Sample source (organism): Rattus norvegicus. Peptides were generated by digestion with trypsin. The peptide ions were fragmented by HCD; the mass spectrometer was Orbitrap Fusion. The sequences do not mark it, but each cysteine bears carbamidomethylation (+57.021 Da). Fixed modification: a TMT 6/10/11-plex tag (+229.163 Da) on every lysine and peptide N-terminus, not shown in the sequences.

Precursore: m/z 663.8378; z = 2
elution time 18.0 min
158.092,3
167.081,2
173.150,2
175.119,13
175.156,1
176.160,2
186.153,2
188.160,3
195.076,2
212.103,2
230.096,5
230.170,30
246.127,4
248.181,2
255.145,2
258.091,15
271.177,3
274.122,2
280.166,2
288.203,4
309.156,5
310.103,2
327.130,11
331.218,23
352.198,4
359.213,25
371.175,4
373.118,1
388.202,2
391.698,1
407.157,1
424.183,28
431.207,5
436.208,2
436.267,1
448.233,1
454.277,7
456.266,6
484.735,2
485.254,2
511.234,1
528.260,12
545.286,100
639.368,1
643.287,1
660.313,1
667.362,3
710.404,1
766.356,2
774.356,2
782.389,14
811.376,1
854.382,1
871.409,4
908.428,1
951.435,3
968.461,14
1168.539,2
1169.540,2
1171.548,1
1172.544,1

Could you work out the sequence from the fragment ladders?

The precursor m/z of 663.8378 at charge 2+ translates to a neutral mass of 1325.661 Da.

y ions read from the C-terminal end; the starting point is water plus a proton (19.018):
y1 175.119: +156.101 = R
y2 288.203: +113.084 = L/I
y3 448.233: +160.030 = C(+57.02)
y4 545.286: +97.053 = P
y5 660.313: +115.027 = D
y6 774.356: +114.043 = N
y7 871.409: +97.053 = P
y8 968.461: +97.052 = P
Delta (MH+ - last y): 358.21 = E with the terminal +229.16

For the b series, read from the N-terminus and start from a proton (1.007):
b1 359.213: +358.206 = E with the terminal +229.16
b2 456.266: +97.053 = P
b4 667.362: +211.096 = a gap that may be N + P (this step gives no order)
b5 782.389: +115.027 = D

The matched peptide reads EPPNDPCLR and has a calculated mass of 1325.660 Da. The masses do not tell L from I, so that choice is not read from the ladders.

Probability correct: 99%
Labelled peaks: 158.092 -> y1-NH3; 175.119 -> y1; 212.103 -> PN internal; 230.096 -> PC-CO internal; 230.170 -> intact tag; 246.127 -> CL-CO internal; 258.091 -> PC internal; 271.177 -> y2-NH3; 274.122 -> CL internal; 288.203 -> y2; 309.156 -> PPN internal; 327.130 -> PND internal; 331.218 -> a1; 359.213 -> b1; 371.175 -> PCL internal; 373.118 -> DPC internal; 424.183 -> PPND internal; 431.207 -> y3-NH3; 436.208 -> y7²⁺; 448.233 -> y3; 456.266 -> b2; 484.735 -> y8²⁺; 528.260 -> y4-NH3; 545.286 -> y4; 639.368 -> a4; 643.287 -> y5-NH3; 660.313 -> y5; 667.362 -> b4; 774.356 -> y6; 782.389 -> b5; 854.382 -> y7-NH3; 871.409 -> y7; 951.435 -> y8-NH3; 968.461 -> y8